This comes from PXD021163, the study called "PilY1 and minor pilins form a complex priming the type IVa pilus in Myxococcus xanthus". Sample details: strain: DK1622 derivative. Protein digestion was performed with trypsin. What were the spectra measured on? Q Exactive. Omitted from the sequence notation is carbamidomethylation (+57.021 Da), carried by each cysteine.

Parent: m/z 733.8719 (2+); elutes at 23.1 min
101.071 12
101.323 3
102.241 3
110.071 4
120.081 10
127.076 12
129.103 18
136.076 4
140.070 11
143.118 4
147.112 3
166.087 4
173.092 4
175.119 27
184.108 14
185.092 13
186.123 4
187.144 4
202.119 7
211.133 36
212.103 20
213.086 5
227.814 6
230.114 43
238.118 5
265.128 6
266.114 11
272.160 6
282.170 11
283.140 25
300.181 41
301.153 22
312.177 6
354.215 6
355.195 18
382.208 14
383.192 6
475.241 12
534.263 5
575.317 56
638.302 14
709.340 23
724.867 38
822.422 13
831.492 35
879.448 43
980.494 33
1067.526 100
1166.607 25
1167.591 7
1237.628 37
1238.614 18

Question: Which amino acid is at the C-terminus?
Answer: Arginine, symbol R.

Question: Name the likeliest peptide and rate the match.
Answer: {"QTAVSTGLAYYHR": "99%"}

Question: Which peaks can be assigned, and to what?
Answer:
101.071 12 a1
101.323 3 ?
102.241 3 ?
110.071 4 immonium H
120.081 10 ?
127.076 12 ?
129.103 18 ?
136.076 4 immonium Y
140.070 11 ?
143.118 4 ?
147.112 3 ?
166.087 4 ?
173.092 4 internal-TA
175.119 27 y1
184.108 14 ?
185.092 13 ?
186.123 4 ?
187.144 4 ?
202.119 7 a2
211.133 36 ?
212.103 20 b2-H2O
213.086 5 b2-NH3
227.814 6 ?
230.114 43 b2
238.118 5 ?
265.128 6 ?
266.114 11 ?
272.160 6 internal-TAV
282.170 11 ?
283.140 25 b3-H2O
300.181 41 ?
301.153 22 b3
312.177 6 y2
354.215 6 ?
355.195 18 ?
382.208 14 b4-H2O
383.192 6 b4-NH3
475.241 12 y3
534.263 5 y9^2
575.317 56 ?
638.302 14 y4
709.340 23 y5
724.867 38 prec-H2O^2
822.422 13 y6
831.492 35 ?
879.448 43 y7
980.494 33 y8
1067.526 100 y9
1166.607 25 y10
1167.591 7 ?
1237.628 37 y11
1238.614 18 ?

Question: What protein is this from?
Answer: Pilus biogenesis operon protein (MXAN_0355, Q1DFE4), residues 466 to 478.